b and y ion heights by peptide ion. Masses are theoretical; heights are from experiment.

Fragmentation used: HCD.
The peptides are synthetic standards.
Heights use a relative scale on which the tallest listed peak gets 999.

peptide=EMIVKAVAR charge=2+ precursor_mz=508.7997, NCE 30
[175.119]=125 = y1+
[246.156]=68 = y2+
[261.090]=726 = b2+
[272.682]=114 = y5++
[322.216]=125 = y6++
[345.224]=148 = y3+
[374.174]=363 = b3+
[378.758]=431 = y7++
[416.262]=647 = y4+
[444.278]=318 = y8++
[473.243]=45 = b4+
[544.357]=999 = y5+
[643.425]=919 = y6+
[672.375]=23 = b6+
[756.509]=397 = y7+
[771.443]=11 = b7+
[842.480]=11 = b8+
[887.549]=23 = y8+

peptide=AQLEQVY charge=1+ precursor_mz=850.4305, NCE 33
[182.081]=230 = y1+
[200.103]=999 = b2+
[281.150]=80 = y2+
[313.187]=430 = b3+
[409.208]=70 = y3+
[442.230]=310 = b4+
[570.288]=160 = b5+
[669.357]=110 = b6+

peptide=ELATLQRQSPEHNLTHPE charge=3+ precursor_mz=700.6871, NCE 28
[148.060]=210 = y1+
[243.134]=150 = b2+
[245.113]=999 = y2+
[382.172]=40 = y3+
[424.206]=90 = y7++
[537.254]=30 = y9++
[580.770]=30 = y10++
[596.304]=90 = y5+
[627.328]=40 = b11++
[695.857]=40 = b12++
[710.347]=80 = y6+
[722.850]=50 = y12++
[752.879]=40 = b13++
[786.879]=70 = y13++
[809.421]=60 = b14++
[843.421]=120 = y14++
[847.406]=60 = y7+
[859.945]=70 = b15++
[893.945]=140 = y15++
[928.474]=140 = b16++
[929.464]=380 = y16++
[1253.648]=50 = b11+

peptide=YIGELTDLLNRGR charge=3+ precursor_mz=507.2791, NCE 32
[175.119]=10 = y1+
[277.155]=30 = b2+
[364.730]=140 = y6++
[472.767]=30 = y8++
[529.309]=100 = y9++
[593.831]=30 = y10++
[622.341]=999 = y11++
[678.883]=120 = y12++

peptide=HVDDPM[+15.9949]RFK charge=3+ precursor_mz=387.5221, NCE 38
[147.113]=315 = y1+
[237.135]=780 = b2+
[294.181]=110 = y2+
[347.689]=110 = y5++
[352.162]=424 = b3+
[450.282]=246 = y3+
[467.188]=999 = b4+
[597.318]=178 = y4+

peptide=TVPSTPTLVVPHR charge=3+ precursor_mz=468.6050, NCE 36
[175.119]=320 = y1+
[201.123]=170 = b2+
[205.119]=120 = y3++
[254.653]=20 = y4++
[409.231]=999 = y3+
[459.780]=40 = y8++
[508.299]=410 = y4+
[607.367]=390 = y5+
[720.452]=200 = y6+
[821.499]=150 = y7+
[918.552]=500 = y8+
[1019.600]=50 = y9+
[1106.632]=100 = y10+

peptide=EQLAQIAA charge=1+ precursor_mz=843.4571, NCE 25
[161.092]=30 = y2+
[473.272]=80 = y5+
[570.288]=320 = b5+
[683.372]=999 = b6+
[754.409]=569 = b7+

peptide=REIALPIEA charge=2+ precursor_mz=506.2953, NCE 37
[219.098]=30 = y2+
[292.182]=10 = b5++
[340.708]=20 = b6++
[399.235]=10 = b3+
[429.234]=30 = y4+
[470.272]=180 = b4+
[583.356]=999 = b5+
[680.409]=50 = b6+
[793.493]=190 = b7+
[922.536]=10 = b8+

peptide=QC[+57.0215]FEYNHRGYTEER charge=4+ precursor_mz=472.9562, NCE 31
[175.119]=190 = y1+
[267.630]=10 = y4++
[289.096]=20 = b2+
[304.162]=430 = y2+
[349.837]=150 = y8+++
[387.851]=90 = y9+++
[433.204]=170 = y3+
[442.206]=270 = y10+++
[455.723]=220 = y7++
[485.220]=160 = y11+++
[524.252]=609 = y8++
[534.252]=639 = y4+
[581.273]=709 = y9++
[587.586]=90 = y13+++
[662.805]=999 = y10++
[727.326]=609 = y11++
[754.337]=120 = y6+
[800.861]=100 = y12++

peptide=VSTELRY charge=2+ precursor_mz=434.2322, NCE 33
[182.081]=140 = y1+
[187.108]=150 = b2+
[338.182]=50 = y2+
[341.182]=20 = y5++
[451.266]=420 = y3+
[580.309]=250 = y4+
[681.357]=649 = y5+
[686.383]=10 = b6+
[768.389]=999 = y6+

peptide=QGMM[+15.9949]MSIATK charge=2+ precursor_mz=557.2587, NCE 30
[147.113]=644 = y1+
[186.087]=177 = b2+
[248.160]=806 = y2+
[317.128]=97 = b3+
[319.198]=741 = y3+
[399.198]=226 = y7++
[432.282]=242 = y4+
[464.719]=258 = y8++
[519.314]=919 = y5+
[650.354]=999 = y6+
[797.390]=483 = y7+
[928.430]=177 = y8+
[985.452]=193 = y9+

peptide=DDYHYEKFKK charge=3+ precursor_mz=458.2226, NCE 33
[147.113]=720 = y1+
[211.642]=49 = y3++
[231.061]=328 = b2+
[275.208]=393 = y2+
[275.689]=49 = y4++
[340.211]=16 = y5++
[421.742]=164 = y6++
[422.276]=524 = y3+
[490.272]=999 = y7++
[531.183]=246 = b4+
[550.371]=246 = y4+
[571.803]=344 = y8++
[613.777]=49 = b9++
[629.317]=164 = y9++
[679.414]=197 = y5+
[694.247]=82 = b5+
[823.289]=49 = b6+
[842.477]=491 = y6+
[979.536]=49 = y7+